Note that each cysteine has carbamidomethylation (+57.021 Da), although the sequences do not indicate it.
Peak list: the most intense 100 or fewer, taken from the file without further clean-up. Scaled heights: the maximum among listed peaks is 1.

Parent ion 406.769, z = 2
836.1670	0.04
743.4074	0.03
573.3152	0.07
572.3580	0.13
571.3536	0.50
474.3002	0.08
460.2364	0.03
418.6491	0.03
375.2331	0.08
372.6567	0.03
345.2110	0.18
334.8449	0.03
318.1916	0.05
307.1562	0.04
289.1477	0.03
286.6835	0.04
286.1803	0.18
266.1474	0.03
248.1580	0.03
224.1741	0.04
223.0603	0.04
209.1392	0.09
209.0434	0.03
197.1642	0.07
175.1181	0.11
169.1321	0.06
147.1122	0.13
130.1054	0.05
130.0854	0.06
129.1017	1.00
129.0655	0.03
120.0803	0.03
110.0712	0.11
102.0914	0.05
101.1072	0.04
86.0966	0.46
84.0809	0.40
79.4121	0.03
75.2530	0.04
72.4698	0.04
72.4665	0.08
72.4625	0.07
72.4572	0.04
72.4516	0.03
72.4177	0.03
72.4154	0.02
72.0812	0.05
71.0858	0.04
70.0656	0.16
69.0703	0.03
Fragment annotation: [(175.1181, "y1"), (375.2331, "y3"), (474.3002, "y4"), (571.3536, "y5"), (286.1803, "y5^2"), (224.1741, "b2-18"), (101.1072, "a1"), (70.0656, "P immonium"), (72.0812, "V immonium"), (84.0809, "K-17 immonium"), (86.0966, "L/I immonium"), (286.6835, "y5^2 isotope"), (572.3580, "y5 isotope")]
Candidates:
- KLPVSLR 0.99
Formula: C37H69N11O9; Theoretical neutral mass: 811.5280 Da; Explained intensity: 45%; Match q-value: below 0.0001; Source protein: 4-alpha-glucanotransferase (malQ, A0A0K2G9G5); Location: 721-727; Organism: Nitrospira moscoviensis; Observed mass: 811.523 Da

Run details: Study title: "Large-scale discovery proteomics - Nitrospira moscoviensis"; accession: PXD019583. Sample species: Nitrospira moscoviensis. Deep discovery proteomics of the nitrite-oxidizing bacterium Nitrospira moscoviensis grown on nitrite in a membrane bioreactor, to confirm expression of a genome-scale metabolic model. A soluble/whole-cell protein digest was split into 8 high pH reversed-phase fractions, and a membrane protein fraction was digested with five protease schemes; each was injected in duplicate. The sample: run type: fraction series; strain: M-1; genome: NZ_CP011801.1; material: cells; medium: NOB mineral salts medium with nitrite; setting: membrane bioreactor, steady state; extract: soluble protein fraction, high pH reversed-phase fractionated; fraction: high pH fraction 6. The protein sample was treated with trypsin for digestion. The instrument used was Q Exactive.